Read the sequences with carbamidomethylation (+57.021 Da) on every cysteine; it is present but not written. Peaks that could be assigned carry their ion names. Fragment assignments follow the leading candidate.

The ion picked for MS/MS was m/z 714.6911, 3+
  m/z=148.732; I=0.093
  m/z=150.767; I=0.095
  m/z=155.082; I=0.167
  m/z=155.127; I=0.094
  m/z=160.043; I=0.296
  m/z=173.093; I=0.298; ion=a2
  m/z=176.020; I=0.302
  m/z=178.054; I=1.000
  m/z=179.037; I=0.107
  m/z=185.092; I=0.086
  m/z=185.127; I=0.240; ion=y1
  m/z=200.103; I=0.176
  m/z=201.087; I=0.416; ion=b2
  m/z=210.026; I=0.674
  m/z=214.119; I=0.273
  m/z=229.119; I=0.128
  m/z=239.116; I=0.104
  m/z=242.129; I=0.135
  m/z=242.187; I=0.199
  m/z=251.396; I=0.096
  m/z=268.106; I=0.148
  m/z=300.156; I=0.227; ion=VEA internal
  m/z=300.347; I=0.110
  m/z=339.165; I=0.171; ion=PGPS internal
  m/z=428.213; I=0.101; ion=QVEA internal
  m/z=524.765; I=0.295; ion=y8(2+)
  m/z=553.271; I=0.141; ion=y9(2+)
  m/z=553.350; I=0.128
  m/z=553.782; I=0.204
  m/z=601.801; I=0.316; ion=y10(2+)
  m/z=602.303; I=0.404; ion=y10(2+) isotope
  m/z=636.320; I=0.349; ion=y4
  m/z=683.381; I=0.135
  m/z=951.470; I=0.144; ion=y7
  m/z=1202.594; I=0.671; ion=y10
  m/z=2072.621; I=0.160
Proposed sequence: AEAQQVEALPGPSLDQWHR(+10)
P(correct): 0.90
Formula: C87[13C]6H142N24[15N]4O30
Monoisotopic mass: 2141.0529 Da
Explained intensity: 43%
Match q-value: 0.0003
Measured neutral mass: 2141.051 Da

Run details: Organism: Homo sapiens. Recorded for this sample: strain: HEK293; material: cells; extract: streptavidin pulldown; silac mix: light naive cells vs heavy SBP-tagged eIF4A1-expressing cells. Digestion enzyme: trypsin. Analysis was carried out on Q Exactive.